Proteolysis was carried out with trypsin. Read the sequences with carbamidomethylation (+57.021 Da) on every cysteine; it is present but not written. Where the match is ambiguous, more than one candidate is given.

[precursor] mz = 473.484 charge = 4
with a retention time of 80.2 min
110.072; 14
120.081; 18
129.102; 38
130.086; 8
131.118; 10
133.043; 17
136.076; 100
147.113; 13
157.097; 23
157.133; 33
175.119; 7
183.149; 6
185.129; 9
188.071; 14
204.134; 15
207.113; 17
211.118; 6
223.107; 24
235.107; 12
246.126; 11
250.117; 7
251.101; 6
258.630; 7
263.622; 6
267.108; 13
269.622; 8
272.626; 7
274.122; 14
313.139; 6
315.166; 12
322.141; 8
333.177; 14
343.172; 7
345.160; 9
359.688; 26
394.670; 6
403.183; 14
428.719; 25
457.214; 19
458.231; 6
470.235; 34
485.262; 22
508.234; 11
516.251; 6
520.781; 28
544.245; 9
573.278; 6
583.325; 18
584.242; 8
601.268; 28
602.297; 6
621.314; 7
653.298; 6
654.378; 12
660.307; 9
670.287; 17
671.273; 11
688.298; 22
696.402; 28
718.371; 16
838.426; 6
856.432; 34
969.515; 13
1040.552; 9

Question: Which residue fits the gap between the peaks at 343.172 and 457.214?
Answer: Between the peaks lies a gap of 114.042, matching asparagine (N), for which the residue mass is 114.043.

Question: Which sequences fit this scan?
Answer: ARDNSGSYALCLLHEGK [very high]

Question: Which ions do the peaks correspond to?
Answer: 147.113: y1, 204.134: y2, 333.177: y3, 470.235: y4, 696.402: y6, 856.432: y7, 428.719: y7^2, 969.515: y8, 485.262: y8^2, 1040.552: y9, 520.781: y9^2, 343.172: b3, 457.214: b4, 544.245: b5, 272.626: b5^2, 601.268: b6, 688.298: b7, 129.102: y1-18, 130.086: y1-17, 315.166: y3-18, 838.426: y7-18, 211.118: b2-17, 263.622: b5-18^2, 584.242: b6-17, 670.287: b7-18, 671.273: b7-17, 516.251: a5, 660.307: a7, 157.133: internal-AL-28, 185.129: internal-AL, 207.113: internal-YA-28, 223.107: internal-SY-28, 235.107: internal-YA, 246.126: internal-LC-28, 251.101: internal-SY, 267.108: internal-HE, 274.122: internal-LC, 322.141: internal-SYA, 345.160: internal-ALC, 110.072: imm H, 133.043: imm C(cam), 136.076: imm Y

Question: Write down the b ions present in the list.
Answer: b3, b4, b5, b6 and b7.